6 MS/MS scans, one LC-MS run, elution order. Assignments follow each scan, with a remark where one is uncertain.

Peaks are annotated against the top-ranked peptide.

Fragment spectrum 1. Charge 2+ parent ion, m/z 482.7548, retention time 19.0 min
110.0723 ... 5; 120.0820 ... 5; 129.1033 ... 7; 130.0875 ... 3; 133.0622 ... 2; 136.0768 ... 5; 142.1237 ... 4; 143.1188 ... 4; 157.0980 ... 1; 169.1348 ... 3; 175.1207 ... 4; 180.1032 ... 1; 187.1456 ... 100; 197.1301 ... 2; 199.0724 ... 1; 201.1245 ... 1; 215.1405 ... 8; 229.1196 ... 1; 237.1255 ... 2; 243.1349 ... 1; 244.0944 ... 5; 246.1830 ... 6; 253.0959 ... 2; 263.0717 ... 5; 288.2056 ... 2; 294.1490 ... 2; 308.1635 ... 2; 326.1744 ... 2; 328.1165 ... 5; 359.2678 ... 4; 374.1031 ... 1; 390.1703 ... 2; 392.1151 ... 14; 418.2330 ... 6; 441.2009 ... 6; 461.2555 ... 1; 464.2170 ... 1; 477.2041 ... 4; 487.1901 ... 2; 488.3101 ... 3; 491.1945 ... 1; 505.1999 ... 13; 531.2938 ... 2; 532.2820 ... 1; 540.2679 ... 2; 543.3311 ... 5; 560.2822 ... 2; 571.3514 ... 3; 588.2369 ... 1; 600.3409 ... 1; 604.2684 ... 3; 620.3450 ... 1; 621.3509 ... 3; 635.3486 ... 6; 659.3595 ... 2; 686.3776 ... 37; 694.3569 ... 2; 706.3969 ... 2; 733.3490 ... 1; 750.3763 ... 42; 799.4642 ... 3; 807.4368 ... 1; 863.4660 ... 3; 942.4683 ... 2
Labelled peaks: y1-H2O at 129.10; y1-NH3 at 130.09; a2 at 187.15; b2-H2O at 197.13; internal ID-CO at 201.12; b2 at 215.14; internal ID at 229.12; internal EL at 243.13; y2 at 246.18; internal DM[Oxidation] at 263.07; y3 at 359.27; internal DM[Oxidation]E-H2O at 374.10; internal M[Oxidation]EL at 390.17; internal DM[Oxidation]E at 392.12; b4 at 477.20; y4 at 488.31; internal IDM[Oxidation]E at 505.20; y5-CH4SO at 571.35; b5-H2O at 588.24; y5 at 635.35; y6-CH4SO at 686.38; y6-NH3 at 733.35; y6 at 750.38; y7-CH4SO at 799.46; y7 at 863.47
Interpretation: TIDM[Oxidation]ELVK, probability 99%
Mass error: +0.4 ppm
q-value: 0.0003
From protein: Transforming growth factor beta-1 proprotein (Tgfb1, P04202)
Location: 35-42
Organism: Mus musculus
Order not shown by the fragments: V7-K8

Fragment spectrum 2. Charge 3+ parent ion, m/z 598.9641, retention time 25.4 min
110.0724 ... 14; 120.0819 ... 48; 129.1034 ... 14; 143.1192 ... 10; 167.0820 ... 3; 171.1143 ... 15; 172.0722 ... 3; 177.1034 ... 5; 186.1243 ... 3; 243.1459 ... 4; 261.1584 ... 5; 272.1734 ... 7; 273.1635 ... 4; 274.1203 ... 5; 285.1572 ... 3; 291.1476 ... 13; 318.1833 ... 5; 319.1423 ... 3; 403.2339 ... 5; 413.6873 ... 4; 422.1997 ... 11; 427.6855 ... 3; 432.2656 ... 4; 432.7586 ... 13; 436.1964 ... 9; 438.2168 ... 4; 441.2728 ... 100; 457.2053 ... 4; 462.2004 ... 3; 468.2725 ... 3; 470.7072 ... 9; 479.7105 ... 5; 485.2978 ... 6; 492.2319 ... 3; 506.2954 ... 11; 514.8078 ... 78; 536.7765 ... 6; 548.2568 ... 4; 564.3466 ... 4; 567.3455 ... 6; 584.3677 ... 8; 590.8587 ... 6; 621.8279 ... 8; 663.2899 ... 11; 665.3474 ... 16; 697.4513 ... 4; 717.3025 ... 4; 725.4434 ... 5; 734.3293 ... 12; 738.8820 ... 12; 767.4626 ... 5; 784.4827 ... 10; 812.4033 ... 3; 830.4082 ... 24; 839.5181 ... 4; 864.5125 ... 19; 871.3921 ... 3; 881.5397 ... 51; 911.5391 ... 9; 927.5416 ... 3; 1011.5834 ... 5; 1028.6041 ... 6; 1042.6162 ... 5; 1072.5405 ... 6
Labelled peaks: imm(F) at 120.08; y1-H2O at 129.10; b3 at 172.07; y2-H2O at 243.15; y2 at 261.16; a4 at 291.15; b4 at 319.14; y4 at 403.23; y11++ at 536.78; y13++ at 621.83; y14++ at 665.35; y15++ at 738.88; y16++ at 812.40; y8 at 830.41; y11 at 1072.54
Interpretation: GGGFFSGLGGKPSQDAANK, probability 90%
Mass error: +0.5 ppm
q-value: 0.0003
From protein: Nuclear pore complex protein Nup214 (Nup214, Q80U93)
Location: 1877-1895
Organism: Mus musculus
Order not shown by the fragments: G7-L8, G9-K11, P12-D15, N18-K19

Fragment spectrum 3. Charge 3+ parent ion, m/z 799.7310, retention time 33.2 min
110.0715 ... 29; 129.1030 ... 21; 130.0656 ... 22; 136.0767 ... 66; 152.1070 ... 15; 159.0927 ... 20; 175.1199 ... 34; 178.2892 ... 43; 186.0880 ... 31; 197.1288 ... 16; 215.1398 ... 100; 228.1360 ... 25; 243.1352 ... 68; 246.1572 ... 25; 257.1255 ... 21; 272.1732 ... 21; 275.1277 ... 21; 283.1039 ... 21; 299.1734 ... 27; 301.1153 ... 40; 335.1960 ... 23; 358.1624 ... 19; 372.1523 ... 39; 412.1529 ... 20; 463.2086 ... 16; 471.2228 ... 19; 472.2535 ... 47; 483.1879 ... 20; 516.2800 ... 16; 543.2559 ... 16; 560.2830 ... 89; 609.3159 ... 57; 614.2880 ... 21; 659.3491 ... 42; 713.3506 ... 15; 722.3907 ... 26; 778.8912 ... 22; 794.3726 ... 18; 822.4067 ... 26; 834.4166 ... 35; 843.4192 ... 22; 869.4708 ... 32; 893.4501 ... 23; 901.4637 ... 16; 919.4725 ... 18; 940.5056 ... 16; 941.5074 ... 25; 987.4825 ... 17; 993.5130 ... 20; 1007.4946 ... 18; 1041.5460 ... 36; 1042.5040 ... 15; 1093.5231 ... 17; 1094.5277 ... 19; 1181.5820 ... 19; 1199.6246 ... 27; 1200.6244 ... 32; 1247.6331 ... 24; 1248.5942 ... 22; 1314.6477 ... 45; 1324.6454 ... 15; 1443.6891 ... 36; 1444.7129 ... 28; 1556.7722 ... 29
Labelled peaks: imm(H) at 110.07; y1-H2O at 129.10; y3-H2O++ at 159.09; a2 at 215.14; b2 at 243.14; internal GQA at 257.13; internal QAV at 299.17; internal DGQ at 301.12; y3 at 335.20; b3 at 358.16; internal DGQA at 372.15; internal HHTS at 463.21; y4 at 472.25; y5 at 609.32; b6 at 614.29; b7 at 713.35; y6 at 722.39; y14++ at 778.89; y15-NH3++ at 834.42; y7 at 869.47; y17-NH3++ at 919.47; y8 at 940.51; y9 at 1041.55; y11 at 1199.62; y11 isotope at 1200.62; y12 at 1314.65; y13 at 1443.69; y14 at 1556.77
Interpretation: LEDGQAVQLEDGTTAFIHHTSK, probability 99%
Mass error: +4.3 ppm
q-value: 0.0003
From protein: Zinc finger protein 143 (Znf143, O70230)
Location: 103-124
Organism: Mus musculus
Order not shown by the fragments: L1-E2, G4-A6, G12-T13, T20-K22

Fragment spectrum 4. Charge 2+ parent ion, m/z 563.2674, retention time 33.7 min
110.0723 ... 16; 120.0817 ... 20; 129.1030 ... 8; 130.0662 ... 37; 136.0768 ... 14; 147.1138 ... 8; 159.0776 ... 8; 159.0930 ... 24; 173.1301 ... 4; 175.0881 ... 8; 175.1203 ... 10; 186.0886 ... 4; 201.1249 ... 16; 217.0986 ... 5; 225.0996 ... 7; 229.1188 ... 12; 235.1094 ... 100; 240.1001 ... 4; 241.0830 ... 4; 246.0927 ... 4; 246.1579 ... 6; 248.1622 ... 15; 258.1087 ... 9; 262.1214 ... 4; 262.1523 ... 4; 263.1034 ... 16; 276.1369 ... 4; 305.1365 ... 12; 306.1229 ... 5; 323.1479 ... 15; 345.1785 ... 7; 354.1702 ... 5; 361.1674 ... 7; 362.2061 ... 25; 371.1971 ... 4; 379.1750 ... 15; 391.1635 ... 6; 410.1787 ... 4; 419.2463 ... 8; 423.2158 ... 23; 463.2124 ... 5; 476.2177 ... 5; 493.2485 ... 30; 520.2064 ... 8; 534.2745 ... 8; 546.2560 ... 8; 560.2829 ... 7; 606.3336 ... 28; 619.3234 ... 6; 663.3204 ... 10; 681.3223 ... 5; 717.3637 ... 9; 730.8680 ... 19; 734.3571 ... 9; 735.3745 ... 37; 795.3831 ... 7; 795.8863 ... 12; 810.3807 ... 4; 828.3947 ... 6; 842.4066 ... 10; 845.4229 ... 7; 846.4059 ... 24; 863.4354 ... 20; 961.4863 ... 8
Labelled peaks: imm(F) at 120.08; y1-H2O at 129.10; y1 at 147.11; a2 at 235.11; internal QE-H2O at 240.10; internal MN at 246.09; y2 at 248.16; internal QE at 258.11; b2 at 263.10; internal FQ at 276.14; y3-NH3 at 345.18; y3 at 362.21; internal QEL at 371.20; b3 at 391.16; y7-H2O++ at 423.22; y4-NH3 at 476.22; y4 at 493.25; b4 at 520.21; y5 at 606.33; y6-H2O at 717.36; y6 at 735.37; y7-H2O at 845.42; y7-NH3 at 846.41; y7 at 863.44
Interpretation: DFQELMNTK, probability 99%
Mass error: +2.7 ppm
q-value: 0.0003
From protein: Keratin, type II cytoskeletal 1 (Krt1, P04104)
Location: 472-480
Organism: Mus musculus
Order not shown by the fragments: D1-F2

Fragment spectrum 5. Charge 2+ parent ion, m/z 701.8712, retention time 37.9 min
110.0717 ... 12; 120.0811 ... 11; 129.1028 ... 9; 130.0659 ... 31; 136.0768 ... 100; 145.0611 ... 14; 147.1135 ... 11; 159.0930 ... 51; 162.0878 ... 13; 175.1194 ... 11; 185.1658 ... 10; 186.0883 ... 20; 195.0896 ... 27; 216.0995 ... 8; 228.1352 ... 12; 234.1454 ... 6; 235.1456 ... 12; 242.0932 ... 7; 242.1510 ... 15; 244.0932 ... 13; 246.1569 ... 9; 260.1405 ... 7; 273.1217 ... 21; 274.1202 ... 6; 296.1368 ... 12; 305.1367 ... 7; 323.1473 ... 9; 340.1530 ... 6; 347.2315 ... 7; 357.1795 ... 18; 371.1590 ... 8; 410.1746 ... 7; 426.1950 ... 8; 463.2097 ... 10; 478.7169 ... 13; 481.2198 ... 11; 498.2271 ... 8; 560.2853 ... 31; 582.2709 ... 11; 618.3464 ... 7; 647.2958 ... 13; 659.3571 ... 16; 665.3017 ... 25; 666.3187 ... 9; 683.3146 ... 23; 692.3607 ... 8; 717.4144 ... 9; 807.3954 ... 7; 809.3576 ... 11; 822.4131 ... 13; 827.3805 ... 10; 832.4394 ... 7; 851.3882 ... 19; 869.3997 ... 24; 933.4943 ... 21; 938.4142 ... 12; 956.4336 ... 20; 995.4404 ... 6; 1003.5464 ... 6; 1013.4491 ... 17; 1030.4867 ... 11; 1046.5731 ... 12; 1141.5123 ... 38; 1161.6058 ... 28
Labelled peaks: y1 at 175.12; b2 at 242.15; y2 at 246.16; b3-NH3 at 340.15; b3 at 357.18; y5 at 618.35; y6 at 717.41; y7 at 832.44; y8 at 933.49; y9 at 1046.57; y10 at 1161.61
Interpretation: LQDLTDVQIMAR, probability 90%
Mass error: -0.5 ppm
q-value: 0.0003
From protein: SLAIN motif-containing protein 1 (Slain1, Q68FF7)
Location: 266-277
Organism: Mus musculus
Order not shown by the fragments: L1-Q2, Q8-M10

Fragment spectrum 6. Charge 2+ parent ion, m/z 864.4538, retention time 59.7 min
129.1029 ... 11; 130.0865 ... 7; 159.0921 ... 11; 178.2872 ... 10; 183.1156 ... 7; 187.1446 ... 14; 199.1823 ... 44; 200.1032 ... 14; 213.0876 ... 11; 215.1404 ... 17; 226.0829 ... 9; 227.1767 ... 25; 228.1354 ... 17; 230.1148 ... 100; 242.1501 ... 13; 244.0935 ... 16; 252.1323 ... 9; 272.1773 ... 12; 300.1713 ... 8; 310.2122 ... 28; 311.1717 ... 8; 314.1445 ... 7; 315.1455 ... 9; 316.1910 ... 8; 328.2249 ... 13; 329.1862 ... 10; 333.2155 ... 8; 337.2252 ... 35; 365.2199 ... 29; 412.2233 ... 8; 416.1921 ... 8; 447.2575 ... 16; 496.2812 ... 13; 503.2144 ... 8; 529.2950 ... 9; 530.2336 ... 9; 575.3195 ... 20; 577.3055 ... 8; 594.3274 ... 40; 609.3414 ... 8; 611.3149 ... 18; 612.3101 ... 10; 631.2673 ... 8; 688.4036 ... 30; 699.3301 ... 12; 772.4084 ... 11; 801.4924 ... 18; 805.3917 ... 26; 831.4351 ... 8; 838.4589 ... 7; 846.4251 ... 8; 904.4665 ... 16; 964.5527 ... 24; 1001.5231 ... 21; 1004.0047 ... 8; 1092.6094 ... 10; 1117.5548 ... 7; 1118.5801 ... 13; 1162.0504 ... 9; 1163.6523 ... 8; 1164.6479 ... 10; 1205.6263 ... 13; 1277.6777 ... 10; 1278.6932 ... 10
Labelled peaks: -
Interpretation: not identified
Some peaks fit a peptide that may have been co-isolated: IITITGTQDQIQNAQYLLQNSVK/3 at m/z 863.80, with b2 at 227.18; b3 at 328.22; y3 at 333.22; y4 at 447.26; y6 at 688.40; y8 at 964.55; y9 at 1092.61; y11 at 1277.68

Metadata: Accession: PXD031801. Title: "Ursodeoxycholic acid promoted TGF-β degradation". This one is from Mus musculus. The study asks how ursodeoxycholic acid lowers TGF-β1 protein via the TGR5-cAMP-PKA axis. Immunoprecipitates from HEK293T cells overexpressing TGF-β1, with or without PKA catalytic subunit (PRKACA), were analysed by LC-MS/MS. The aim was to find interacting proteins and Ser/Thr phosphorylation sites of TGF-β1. Immunoprecipitates run into SDS-PAGE separation gel, excised, in-gel trypsin digestion; nano reverse-phase C18 capillary LC (acetonitrile/formic acid gradient), ESI, Orbitrap Fusion Lumos / Q Exactive tandem MS. Sample details: strain: HEK293T; material: immunoprecipitate from cells. Digest: trypsin. Instrument: Orbitrap Fusion Lumos, HCD.